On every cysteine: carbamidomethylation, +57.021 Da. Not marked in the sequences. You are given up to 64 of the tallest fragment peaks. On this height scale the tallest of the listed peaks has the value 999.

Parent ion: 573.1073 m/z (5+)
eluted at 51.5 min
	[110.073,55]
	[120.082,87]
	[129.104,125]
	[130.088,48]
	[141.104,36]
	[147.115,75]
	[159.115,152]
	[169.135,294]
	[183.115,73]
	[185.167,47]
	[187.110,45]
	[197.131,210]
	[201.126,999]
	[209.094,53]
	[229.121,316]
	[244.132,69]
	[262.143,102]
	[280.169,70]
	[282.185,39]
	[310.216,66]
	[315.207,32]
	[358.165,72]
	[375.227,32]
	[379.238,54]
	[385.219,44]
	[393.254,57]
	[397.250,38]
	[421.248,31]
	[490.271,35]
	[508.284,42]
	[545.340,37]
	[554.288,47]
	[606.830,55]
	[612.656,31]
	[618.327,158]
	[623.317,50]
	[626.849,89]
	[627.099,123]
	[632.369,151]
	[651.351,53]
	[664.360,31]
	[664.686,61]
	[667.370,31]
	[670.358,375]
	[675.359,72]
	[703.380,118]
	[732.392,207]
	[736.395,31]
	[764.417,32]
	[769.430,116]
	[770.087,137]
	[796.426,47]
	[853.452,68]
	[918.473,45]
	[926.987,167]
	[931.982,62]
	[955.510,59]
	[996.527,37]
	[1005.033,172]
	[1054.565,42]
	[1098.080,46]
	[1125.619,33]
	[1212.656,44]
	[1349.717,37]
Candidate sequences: {"DLEPVLSVGVFNNKHSGLWHSGLIDK": "very strong"}
PTMs: none | Calculated monoisotopic mass: 2860.4872 Da | Precursor error: +4.5 ppm | Species: Homo sapiens | Precursor neutral mass: 2860.500 Da | Stretches of unproven order: D1-L2, P4-V5, N13-K14, G17-L18, G22-L23
Explained peaks: 110.073 is imm H, 120.082 is imm F, 129.104 is y1-H2O, 130.088 is y1-NH3, 147.115 is y1, 159.115 is int. SV-CO, 169.135 is int. PV-CO, 187.110 is int. SV, 197.131 is int. PV, 201.126 is a2, 229.121 is b2, 244.132 is y2-H2O, 262.143 is y2, 310.216 is int. PVL, 358.165 is b3, 375.227 is y3, 385.219 is y7++, 397.250 is int. PVLS, 545.340 is y5, 554.288 is b5, 606.830 is y11++, 618.327 is y16+++, 632.369 is y6, 651.351 is y17+++, 667.370 is b6, 670.358 is y18+++, 675.359 is y12++, 703.380 is y19+++, 732.392 is y20+++, 736.395 is b7-H2O, 769.430 is y7, 770.087 is y21+++, 796.426 is y14++, 853.452 is y15++, 918.473 is y16-NH3++, 926.987 is y16++, 955.510 is y8, 996.527 is y18-NH3++, 1005.033 is y18++, 1054.565 is y19++, 1098.080 is y20++, 1125.619 is y10, 1212.656 is y11, 1349.717 is y12

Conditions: Organism(s): Homo sapiens. Digest: trypsin. MS/MS fragmentation: HCD.